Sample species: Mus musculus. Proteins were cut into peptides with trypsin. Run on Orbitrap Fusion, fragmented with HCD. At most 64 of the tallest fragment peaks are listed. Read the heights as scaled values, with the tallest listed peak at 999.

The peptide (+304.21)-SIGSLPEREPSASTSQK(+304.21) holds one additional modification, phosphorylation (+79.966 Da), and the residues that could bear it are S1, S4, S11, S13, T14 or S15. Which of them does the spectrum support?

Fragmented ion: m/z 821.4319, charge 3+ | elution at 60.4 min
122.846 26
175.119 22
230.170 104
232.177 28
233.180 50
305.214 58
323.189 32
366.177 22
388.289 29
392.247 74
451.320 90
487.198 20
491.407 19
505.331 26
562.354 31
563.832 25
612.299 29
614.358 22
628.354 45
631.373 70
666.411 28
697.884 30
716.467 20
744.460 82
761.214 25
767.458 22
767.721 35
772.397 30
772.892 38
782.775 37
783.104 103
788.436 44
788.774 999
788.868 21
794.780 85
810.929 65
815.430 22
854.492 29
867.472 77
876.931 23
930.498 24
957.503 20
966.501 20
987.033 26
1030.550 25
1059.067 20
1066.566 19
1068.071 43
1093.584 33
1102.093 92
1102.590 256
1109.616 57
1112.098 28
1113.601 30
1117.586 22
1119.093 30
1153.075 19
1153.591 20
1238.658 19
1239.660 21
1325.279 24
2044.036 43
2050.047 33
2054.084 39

Site: S4. Peptide: (+304.21)-SIGS(+79.97)LPEREPSASTSQK(+304.21). The observation of b1+ at 392.247 and b2+ at 505.331 is consistent with S4 and inconsistent with S1. On the basis of y12++ at 810.929, y13++ at 867.472 and y8+ at 1109.616, the site that fits is S4, not S11. Checked against y12++ at 810.929, y13++ at 867.472 and y8+ at 1109.616: S4 fits, no fit for S13.

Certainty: very high, 99%
Fragment ions: 451.320 -> y1+; 666.411 -> y3+; 767.458 -> y4+; 854.492 -> y5+; 1109.616 -> y8+; 1238.658 -> y9+; 697.884 -> y10++; 810.929 -> y12++; 867.472 -> y13++; 392.247 -> b1+; 505.331 -> b2+; 562.354 -> b3+; 930.498 -> y15-H3PO4++; 987.033 -> y16-H3PO4++; 631.373 -> b4-H3PO4+; 744.460 -> b5-H3PO4+; 563.832 -> b8-H3PO4++; 628.354 -> b9-H3PO4++; 957.503 -> b16-H3PO4++; 788.774 -> prec-H3PO4+++; 815.430 -> prec-H2O+++; 305.214 -> whole tag; 1239.660 -> y9+ isotope